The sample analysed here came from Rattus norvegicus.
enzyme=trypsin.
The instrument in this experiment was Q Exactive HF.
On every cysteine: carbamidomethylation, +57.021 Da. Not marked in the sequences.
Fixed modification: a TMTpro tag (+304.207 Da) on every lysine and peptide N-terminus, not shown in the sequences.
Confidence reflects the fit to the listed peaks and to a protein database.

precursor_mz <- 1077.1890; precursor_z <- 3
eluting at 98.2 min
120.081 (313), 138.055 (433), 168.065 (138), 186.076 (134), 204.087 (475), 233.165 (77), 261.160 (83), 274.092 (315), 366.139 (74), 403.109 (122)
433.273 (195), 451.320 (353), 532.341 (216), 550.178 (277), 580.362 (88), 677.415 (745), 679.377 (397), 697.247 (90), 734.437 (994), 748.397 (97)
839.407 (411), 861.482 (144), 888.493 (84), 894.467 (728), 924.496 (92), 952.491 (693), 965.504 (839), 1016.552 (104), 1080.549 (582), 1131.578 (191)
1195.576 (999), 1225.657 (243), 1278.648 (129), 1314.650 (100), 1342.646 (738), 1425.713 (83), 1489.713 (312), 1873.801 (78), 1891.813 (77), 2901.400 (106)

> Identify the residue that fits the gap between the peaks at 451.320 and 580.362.
Measured gap 129.042 versus residue mass 129.043: a match to glutamate (E).

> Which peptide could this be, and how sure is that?
QVM[Oxidation]CLQDFFGDDDIFIACGPEK
Probability: 0.99

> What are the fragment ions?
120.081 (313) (imm F), 138.055 (433) (none), 168.065 (138) (none), 186.076 (134) (none), 204.087 (475) (none), 233.165 (77) (internal IF-CO), 261.160 (83) (internal IF), 274.092 (315) (none), 366.139 (74) (none), 403.109 (122) (internal GDDD)
433.273 (195) (b1), 451.320 (353) (y1), 532.341 (216) (b2), 550.178 (277) (none), 580.362 (88) (y2), 677.415 (745) (y3), 679.377 (397) (b3), 697.247 (90) (none), 734.437 (994) (y4), 748.397 (97) (none)
839.407 (411) (b4), 861.482 (144) (none), 888.493 (84) (b5-CH4SO), 894.467 (728) (y5), 924.496 (92) (a5), 952.491 (693) (b5), 965.504 (839) (y6), 1016.552 (104) (b6-CH4SO), 1080.549 (582) (b6), 1131.578 (191) (b7-CH4SO)
1195.576 (999) (b7), 1225.657 (243) (y8), 1278.648 (129) (b8-CH4SO), 1314.650 (100) (a8), 1342.646 (738) (b8), 1425.713 (83) (b9-CH4SO), 1489.713 (312) (b9), 1873.801 (78) (b13-H2O), 1891.813 (77) (b13), 2901.400 (106) (none)

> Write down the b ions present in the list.
b1, b2, b3, b4, b5, b6, b7, b8, b9 and b13.

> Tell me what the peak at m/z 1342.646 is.
You are looking at b8 at m/z 1342.646, which corresponds to the first 8 residues (QVMCLQDF), charge 1+.

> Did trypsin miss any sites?
No, none.